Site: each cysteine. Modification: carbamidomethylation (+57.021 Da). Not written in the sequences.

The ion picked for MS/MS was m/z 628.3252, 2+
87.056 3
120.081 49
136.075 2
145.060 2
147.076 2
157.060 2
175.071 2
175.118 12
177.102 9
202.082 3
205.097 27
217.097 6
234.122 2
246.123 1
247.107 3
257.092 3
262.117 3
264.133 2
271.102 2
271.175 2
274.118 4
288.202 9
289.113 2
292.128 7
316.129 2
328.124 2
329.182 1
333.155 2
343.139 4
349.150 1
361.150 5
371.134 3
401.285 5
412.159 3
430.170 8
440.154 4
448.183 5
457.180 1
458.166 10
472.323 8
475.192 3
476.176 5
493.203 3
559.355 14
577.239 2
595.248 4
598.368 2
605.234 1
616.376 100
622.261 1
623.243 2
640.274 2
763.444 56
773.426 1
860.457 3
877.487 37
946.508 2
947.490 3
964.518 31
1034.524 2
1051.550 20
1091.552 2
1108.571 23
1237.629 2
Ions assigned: immonium N = 87.056, immonium F = 120.081, int GS = 145.060, int SS-CO = 147.076, int SS-H2O = 157.060, int SS = 175.071, y1+ = 175.118, a2+ = 177.102, int SN = 202.082, b2+ = 205.097, int NF-CO = 234.122, int NF = 262.117, a3+ = 264.133, int SSN-H2O = 271.102, y2-NH3+ = 271.175, b3-H2O+ = 274.118, y2+ = 288.202, int SSN = 289.113, b3+ = 292.128, int GSAI = 329.182, int SNF = 349.150, b4-H2O+ = 361.150, y3+ = 401.285, y4+ = 472.323, b5-H2O+ = 475.192, b5-NH3+ = 476.176, b5+ = 493.203, y5+ = 559.355, y6-H2O+ = 598.368, y6+ = 616.376, b6-H2O+ = 622.261, b6-NH3+ = 623.243, b6+ = 640.274, y7+ = 763.444, y8-NH3+ = 860.457, y8+ = 877.487, y9-H2O+ = 946.508, y9-NH3+ = 947.490, y9+ = 964.518, y10-NH3+ = 1034.524, y10+ = 1051.550, y11-NH3+ = 1091.552, y11+ = 1108.571
Best candidate: FGSSNFGSAILR
Match confidence: 99%
Monoisotopic mass: 1254.6357 Da; Cleavages seen: 11 of 11; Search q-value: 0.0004; From protein: Chromosome undetermined scaffold_95, whole genome shotgun sequence (KdC3, Q3SE04); Location: 110-121

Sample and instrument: The sample analysed here came from Paramecium tetraurelia. The enzyme used for digestion was trypsin. The data come from timsTOF Pro 2.